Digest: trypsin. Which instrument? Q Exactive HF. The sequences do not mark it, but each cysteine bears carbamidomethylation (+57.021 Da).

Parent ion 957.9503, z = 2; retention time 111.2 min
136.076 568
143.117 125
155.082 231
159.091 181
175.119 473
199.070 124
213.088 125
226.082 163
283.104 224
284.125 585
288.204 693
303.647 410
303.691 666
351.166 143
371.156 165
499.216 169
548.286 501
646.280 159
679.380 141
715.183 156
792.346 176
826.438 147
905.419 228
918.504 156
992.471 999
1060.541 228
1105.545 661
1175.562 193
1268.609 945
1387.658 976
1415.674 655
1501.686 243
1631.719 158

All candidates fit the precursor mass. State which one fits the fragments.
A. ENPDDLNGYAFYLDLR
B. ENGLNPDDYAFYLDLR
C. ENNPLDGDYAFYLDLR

B, which is ENGLNPDDYAFYLDLR.

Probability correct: 0.99
Annotation: {"y(1)": 175.119, "y(2)": 288.204, "y(5)": 679.380, "y(6)": 826.438, "y(8)": 1060.541, "y(9)": 1175.562, "y(11)": 1387.658, "y(12)": 1501.686, "b(2)-H2O": 226.082, "b(3)-H2O": 283.104, "Y immonium": 136.076}